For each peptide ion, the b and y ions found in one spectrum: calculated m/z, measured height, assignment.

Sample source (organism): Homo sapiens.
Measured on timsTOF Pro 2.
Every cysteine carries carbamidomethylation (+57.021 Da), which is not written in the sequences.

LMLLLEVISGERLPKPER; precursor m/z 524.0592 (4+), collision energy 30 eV
541.309 77 y(9)++
584.825 79 y(10)++
626.362 23 y(5)
641.367 96 y(11)++
690.902 77 y(12)++
755.423 45 y(13)++
811.965 100 y(14)++
812.495 60 b(7)
925.049 89 y(16)++

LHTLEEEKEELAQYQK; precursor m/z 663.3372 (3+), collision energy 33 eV
251.150 100 b(2)
275.171 26 y(2)
352.198 31 b(3)
438.235 40 y(3)
568.801 65 y(9)++
594.325 69 b(5)
637.330 58 y(5)
711.859 85 b(12)++
723.367 75 b(6)
750.414 27 y(6)
762.365 54 y(12)++
852.410 49 b(7)
869.431 51 y(14)++
879.457 32 y(7)
1008.500 40 y(8)

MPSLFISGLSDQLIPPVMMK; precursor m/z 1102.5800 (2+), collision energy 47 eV
409.194 100 y(3)
429.217 36 b(4)
576.285 42 b(5)
689.369 26 b(6)
702.368 52 y(6)
815.452 13 y(7)
946.507 78 b(9)
1056.594 35 y(9)
1258.653 13 y(11)
1371.737 47 y(12)
1389.708 16 b(13)
1515.791 60 y(14)

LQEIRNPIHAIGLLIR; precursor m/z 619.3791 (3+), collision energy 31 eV
371.193 84 b(3)
377.714 65 b(6)++
401.287 33 y(3)
426.240 29 b(7)++
446.790 100 y(8)++
482.782 15 b(8)++
514.371 59 y(4)
551.312 82 b(9)++
571.393 34 y(5)
586.830 89 b(10)++
640.378 15 b(5)
643.372 38 b(11)++
671.883 35 b(12)++
684.477 45 y(6)
728.425 59 b(13)++
743.472 13 y(13)++
754.421 28 b(6)
755.514 94 y(7)
784.967 80 b(14)++
807.994 68 y(14)++
851.473 34 b(7)
872.023 44 y(15)++
892.573 70 y(8)
964.557 51 b(8)

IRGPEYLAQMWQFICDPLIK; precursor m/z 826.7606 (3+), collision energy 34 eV
260.197 33 y(2)
415.232 97 b(7)++
470.334 38 y(4)
503.276 75 y(8)++
567.305 91 y(9)++
580.300 35 b(10)++
585.361 70 y(5)
660.344 62 y(10)++
673.340 14 b(11)++
716.373 39 b(6)
737.369 39 b(12)++
745.391 67 y(6)
810.903 100 b(13)++
829.457 14 b(7)
858.475 39 y(7)
900.494 29 b(8)
1005.544 33 y(8)
1028.552 74 b(9)
1110.042 14 b(18)++
1133.602 96 y(9)
1159.593 14 b(10)
1319.682 17 y(10)
1345.672 30 b(11)
1450.722 33 y(11)

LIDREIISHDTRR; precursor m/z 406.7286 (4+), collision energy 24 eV
386.196 57 y(6)++
432.268 34 y(3)
442.738 55 y(7)++
499.281 100 y(8)++
547.295 11 y(4)
563.802 41 y(9)++
627.346 39 b(5)
684.354 25 y(5)
740.430 40 b(6)
940.546 12 b(8)

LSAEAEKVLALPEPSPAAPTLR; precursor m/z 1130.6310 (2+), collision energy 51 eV
472.240 74 b(5)
486.303 42 y(4)
601.283 61 b(6)
725.430 100 y(7)
729.378 74 b(7)
828.446 43 b(8)
909.515 39 y(9)
941.530 68 b(9)
1012.567 48 b(10)
1125.651 62 b(11)
1135.611 83 y(11)
1248.695 30 y(12)
1319.732 16 y(13)
1432.816 57 y(14)
1531.884 32 y(15)

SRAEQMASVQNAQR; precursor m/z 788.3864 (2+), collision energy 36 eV
303.178 22 y(2)
315.178 63 b(3)
444.220 100 b(4)
572.279 39 b(5)
616.316 69 y(5)
703.319 69 b(6)
960.457 45 b(9)
1332.632 20 y(12)

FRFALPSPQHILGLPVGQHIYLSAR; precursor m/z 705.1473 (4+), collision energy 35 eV
305.171 11 y(5)++
333.188 25 y(3)
410.229 21 b(7)++
430.243 25 y(7)++
446.272 14 y(4)
451.245 21 b(3)
494.272 33 y(8)++
522.282 5 b(4)
522.783 58 y(9)++
522.785 46 b(9)++
572.317 29 y(10)++
591.314 44 b(10)++
609.336 100 y(5)
620.844 66 y(11)++
635.366 25 b(5)
647.856 10 b(11)++
677.385 28 y(12)++
704.398 22 b(12)++
705.896 18 y(13)++
722.420 20 y(6)
732.909 18 b(13)++
762.438 58 y(14)++
789.451 19 b(14)++
818.980 6 y(15)++
819.451 29 b(7)
859.478 7 y(7)
887.512 6 y(16)++
916.023 10 b(17)++
987.537 18 y(8)
1044.558 22 y(9)
1044.562 34 b(9)
1143.627 10 y(10)
1148.650 10 y(21)++
1181.621 13 b(10)
1240.680 22 y(11)
1286.713 22 b(23)++
1523.869 22 y(14)

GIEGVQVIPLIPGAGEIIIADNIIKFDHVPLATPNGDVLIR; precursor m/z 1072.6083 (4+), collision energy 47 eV
357.177 75 b(4)
456.245 23 b(5)
500.355 55 y(4)
584.304 19 b(6)
683.372 100 b(7)
796.456 19 b(8)
883.500 38 y(8)
893.509 62 b(9)
1006.593 16 b(10)
1119.677 17 b(11)
1265.721 67 y(12)
1266.203 41 y(23)++
1472.319 72 y(27)++
1584.874 33 y(30)++

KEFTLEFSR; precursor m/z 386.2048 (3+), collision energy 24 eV
262.151 74 y(2)
405.213 90 b(3)
409.219 100 y(3)
506.261 41 b(4)
538.262 87 y(4)
619.345 38 b(5)
651.346 33 y(5)

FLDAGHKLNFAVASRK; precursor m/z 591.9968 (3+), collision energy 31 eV
390.246 18 y(3)
446.754 38 y(8)++
461.283 47 y(4)
503.296 17 y(9)++
560.352 78 y(5)
631.389 73 y(6)
635.873 100 y(11)++
699.902 45 y(13)++
757.415 45 y(14)++

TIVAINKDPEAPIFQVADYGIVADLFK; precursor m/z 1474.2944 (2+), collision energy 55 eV
385.245 66 b(4)
593.329 79 y(5)
740.466 100 b(7)
855.493 63 b(8)
1025.567 34 y(9)
1081.589 32 b(10)
1152.626 26 b(11)
1310.699 100 y(12)